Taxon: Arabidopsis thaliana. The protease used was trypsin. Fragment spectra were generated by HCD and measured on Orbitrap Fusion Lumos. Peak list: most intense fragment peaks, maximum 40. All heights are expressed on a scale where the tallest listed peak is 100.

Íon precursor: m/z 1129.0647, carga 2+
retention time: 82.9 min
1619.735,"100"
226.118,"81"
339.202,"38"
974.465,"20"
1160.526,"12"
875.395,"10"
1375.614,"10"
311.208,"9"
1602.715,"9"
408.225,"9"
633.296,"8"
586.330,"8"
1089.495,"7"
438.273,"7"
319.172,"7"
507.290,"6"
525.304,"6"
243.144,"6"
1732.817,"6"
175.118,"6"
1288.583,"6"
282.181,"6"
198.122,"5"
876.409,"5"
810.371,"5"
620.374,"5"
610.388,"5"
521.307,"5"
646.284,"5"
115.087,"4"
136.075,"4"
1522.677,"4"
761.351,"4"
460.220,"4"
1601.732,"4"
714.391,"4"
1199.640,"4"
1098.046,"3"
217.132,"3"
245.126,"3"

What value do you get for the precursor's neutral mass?
Neutral mass: 2256.115 Da; formula: (m/z − 1.00728) × 2.

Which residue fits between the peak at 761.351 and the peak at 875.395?
The spacing comes out at 114.044. That corresponds to asparagine (N), residue mass 114.043.

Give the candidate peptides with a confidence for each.
VSLPQIPFSQADVNQGGAESGR
P(correct): 99%

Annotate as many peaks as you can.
[(175.118, "y1+"), (198.122, "internal-PQ-CO"), (217.132, "internal-PF-CO"), (226.118, "internal-PQ"), (245.126, "internal-PF"), (282.181, "b3-H2O+"), (319.172, "y3+"), (339.202, "internal-LPQ"), (460.220, "internal-PFSQ"), (507.290, "b5-H2O+"), (525.304, "b5+"), (620.374, "b6-H2O+"), (633.296, "y7+"), (646.284, "internal-PFSQAD"), (761.351, "y8+"), (810.371, "y16++"), (875.395, "y9+"), (974.465, "y10+"), (1089.495, "y11+"), (1160.526, "y12+"), (1288.583, "y13+"), (1375.614, "y14+"), (1522.677, "y15+"), (1601.732, "y16-H2O+"), (1602.715, "y16-NH3+"), (1619.735, "y16+"), (1732.817, "y17+")]

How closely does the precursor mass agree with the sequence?
Error +0.6 ppm vs. calculated m/z 1129.0640.

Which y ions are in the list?
y1, y3, y7, y8, y9, y10, y11, y12, y13, y14, y15, y16 and y17.